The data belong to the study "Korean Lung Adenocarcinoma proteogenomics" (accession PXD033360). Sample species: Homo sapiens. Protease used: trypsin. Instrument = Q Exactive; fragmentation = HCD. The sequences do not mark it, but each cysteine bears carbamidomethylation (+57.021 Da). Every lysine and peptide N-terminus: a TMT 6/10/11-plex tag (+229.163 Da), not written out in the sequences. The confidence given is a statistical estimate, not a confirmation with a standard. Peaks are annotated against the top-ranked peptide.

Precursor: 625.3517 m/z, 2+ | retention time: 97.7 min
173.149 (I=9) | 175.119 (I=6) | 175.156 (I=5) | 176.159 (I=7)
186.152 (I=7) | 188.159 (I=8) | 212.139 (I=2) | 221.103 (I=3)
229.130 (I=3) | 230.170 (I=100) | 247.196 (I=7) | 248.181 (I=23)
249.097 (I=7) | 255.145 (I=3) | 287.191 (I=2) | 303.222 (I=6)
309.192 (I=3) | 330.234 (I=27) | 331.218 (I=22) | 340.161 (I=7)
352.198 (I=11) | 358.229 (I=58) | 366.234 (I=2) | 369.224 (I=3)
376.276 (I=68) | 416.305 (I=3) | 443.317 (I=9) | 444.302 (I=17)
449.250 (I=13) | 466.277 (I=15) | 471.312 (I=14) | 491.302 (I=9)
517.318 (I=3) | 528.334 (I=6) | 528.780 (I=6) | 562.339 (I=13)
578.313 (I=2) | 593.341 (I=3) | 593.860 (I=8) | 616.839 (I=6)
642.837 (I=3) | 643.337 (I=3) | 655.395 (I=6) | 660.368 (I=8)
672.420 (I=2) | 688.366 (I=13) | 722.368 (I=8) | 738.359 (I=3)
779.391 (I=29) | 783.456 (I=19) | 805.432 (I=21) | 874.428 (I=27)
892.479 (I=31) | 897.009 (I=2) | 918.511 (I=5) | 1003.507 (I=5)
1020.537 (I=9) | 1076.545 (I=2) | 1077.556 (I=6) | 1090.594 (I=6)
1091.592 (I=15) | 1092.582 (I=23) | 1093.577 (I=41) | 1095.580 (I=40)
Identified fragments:
230.17 → tag ion
330.23 → a1
358.23 → b1
376.28 → y1
443.32 → a2
471.31 → b2
491.30 → y2
528.33 → b3
562.34 → y3
616.84 → prec-NH3++
660.37 → a4
688.37 → b4
722.37 → y4
779.39 → y5
874.43 → b6
892.48 → y6
Peptide call: QLGCADK [near certain, 99%]
Mods: only the fixed ones
Formula: C47[13C]8H94N12[15N]2O16S
Backbone bonds with an ion: 6 of 6
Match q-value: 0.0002
Protein match: Scavenger receptor cysteine-rich type 1 protein M130 (CD163, Q86VB7)
Position in protein: 866-872
Taxon: Homo sapiens
Measured neutral mass: 1248.689 Da
Stretches of unproven order: none